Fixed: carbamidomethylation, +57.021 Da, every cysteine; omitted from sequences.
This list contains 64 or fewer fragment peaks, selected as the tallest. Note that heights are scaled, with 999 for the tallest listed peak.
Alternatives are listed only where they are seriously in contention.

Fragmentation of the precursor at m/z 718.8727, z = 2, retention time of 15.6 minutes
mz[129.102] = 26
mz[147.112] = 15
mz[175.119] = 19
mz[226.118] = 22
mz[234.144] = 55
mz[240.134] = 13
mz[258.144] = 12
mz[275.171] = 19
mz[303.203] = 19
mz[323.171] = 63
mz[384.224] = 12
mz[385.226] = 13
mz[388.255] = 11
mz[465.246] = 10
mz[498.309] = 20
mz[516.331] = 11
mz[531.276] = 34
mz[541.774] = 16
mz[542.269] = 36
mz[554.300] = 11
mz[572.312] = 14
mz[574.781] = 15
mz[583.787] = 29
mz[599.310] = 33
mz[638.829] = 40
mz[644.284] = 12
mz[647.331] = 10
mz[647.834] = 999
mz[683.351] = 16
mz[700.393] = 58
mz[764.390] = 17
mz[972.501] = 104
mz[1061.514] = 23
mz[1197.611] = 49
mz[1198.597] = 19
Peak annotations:
ion	m/z
y1 +K	147.112
y2 +S	234.144
y5 +PAE	531.276
y9	972.501
y11 +PQ	1197.611
y11 2+	599.310
y12 2+ +P	647.834
y13 2+ +A	683.351
b3 +AAP	240.134
b5 +PQ	465.246
y1-H2O	129.102
y10-H2O 2+	541.774
y10-NH3 2+	542.269
y12-H2O 2+	638.829
internal PQ	226.118
internal PPQ	323.171
internal SKPA	384.224
Peptide candidates:
  AAPPQPESKPAESK | firm, 99%
Mods: none
Formula: C62H101N17O22
Precursor error: +0.1 ppm
Explained intensity: 82%
Backbone bonds with an ion: 7 of 13
From protein: Uncharacterized protein (AXG93_209s1180, A0A176VHK3)
Species: Marchantia polymorpha
Observed mass: 1435.731 Da
Residues the ladder does not order: P4-Q5, P6-K9, P10-E12

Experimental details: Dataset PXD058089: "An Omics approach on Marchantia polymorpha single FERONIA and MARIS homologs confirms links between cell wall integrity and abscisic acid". The analysed material came from Marchantia polymorpha. Sample conditions: run type: fraction series; material: thallus with rhizoids; pooled conditions: Tak-1, Tak-2, Mpfer-1, Mpmri-1; extract: strong cation exchange fractionation; fraction: SCX fraction 5. The sample was digested using trypsin. The instrument was Q Exactive Plus, and the fragmentation method was HCD.